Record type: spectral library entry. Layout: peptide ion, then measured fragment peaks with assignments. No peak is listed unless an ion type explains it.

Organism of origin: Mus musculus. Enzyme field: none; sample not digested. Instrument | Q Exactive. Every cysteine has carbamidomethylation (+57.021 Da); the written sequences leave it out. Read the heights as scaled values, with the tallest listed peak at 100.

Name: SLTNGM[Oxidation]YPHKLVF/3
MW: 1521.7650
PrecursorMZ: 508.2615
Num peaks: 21
110.072 8 imm(H)
120.081 38 imm(F)
136.075 11 imm(Y)
166.086 17 y1
173.128 100 a2
185.164 6 internal LV-CO
187.144 4 internal LT-CO
201.123 22 b2
213.159 4 internal LV
215.139 5 internal LT
216.098 7 internal TN
235.119 6 internal PH
265.154 6 y2
273.118 5 internal TNG
363.213 6 internal PHK
476.298 6 internal PHKL
506.329 4 y4
575.366 9 internal PHKLV
740.443 11 y6
1107.572 7 y9
1322.655 6 y11
Conf.: 99%

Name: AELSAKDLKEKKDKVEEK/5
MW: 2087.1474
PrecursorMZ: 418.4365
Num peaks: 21
102.055 21 imm(E)
129.102 100 y1-H2O
147.112 16 y1
173.091 32 a2
201.086 12 b2
201.122 10 internal LS
258.144 12 y2-H2O
276.154 10 y2
875.484 10 y7
1003.572 11 y8
1114.607 13 y9-H2O
1132.607 14 y9
1260.712 16 y10
1373.783 81 y11
1488.818 18 y12
1616.916 15 y13
1687.949 26 y14
1756.973 17 y15-H2O
1774.988 95 y15
1888.068 28 y16
1999.096 59 y17-H2O
Conf.: 99%

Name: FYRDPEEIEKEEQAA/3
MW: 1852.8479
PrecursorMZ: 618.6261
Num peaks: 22
101.071 17 imm(Q)
102.055 35 imm(E)
120.081 68 imm(F)
136.075 56 imm(Y)
161.092 39 y2
227.102 13 internal PE
283.144 17 a2
582.266 64 b4
679.314 13 b5
780.365 29 a6
804.369 12 y7
808.361 61 b6
909.406 19 a7
937.403 100 b7
1022.493 12 a8
1050.488 33 b8
1179.531 43 b9
1418.646 27 b11-H2O
1436.662 26 b11
1565.705 37 b12
1675.759 13 b13-H2O
1693.760 26 b13
Conf.: 99%

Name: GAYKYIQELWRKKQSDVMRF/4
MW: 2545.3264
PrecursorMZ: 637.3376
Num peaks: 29
102.055 2 imm(E)
120.081 3 imm(F)
129.066 3 b2
136.075 16 imm(Y)
292.166 3 internal YK
453.226 2 y3
552.294 5 y4
583.286 2 b5
667.322 2 y5
696.372 2 b6
754.353 4 y6
882.413 2 y7
1010.508 2 y8
1463.765 2 y11-NH3
1480.781 9 y11
1593.859 10 y12
1664.926 2 b13
1704.888 3 y13-H2O
1722.906 9 y13
1833.945 7 y14-NH3
1850.964 11 y14
1964.046 13 y15
1995.040 3 b16
2109.108 4 y16-H2O
2127.108 33 y16
2238.182 6 y17-NH3
2255.206 20 y17
2418.260 18 y18
2546.329 100 precursor
Conf.: 99%

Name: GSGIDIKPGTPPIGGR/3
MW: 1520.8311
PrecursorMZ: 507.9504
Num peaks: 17
143.118 29 internal GI-CO
145.061 12 b2
171.112 13 internal GI
175.119 10 y1
184.071 14 b3-H2O
286.139 17 internal GID
289.162 10 y3
384.224 12 internal KPGT
402.246 10 y4
499.299 92 y5
596.352 100 y6
754.424 8 y8
833.460 11 y9-H2O
851.473 100 y9
979.574 27 y10
1207.680 22 y12
1377.788 16 y14
Conf.: 99%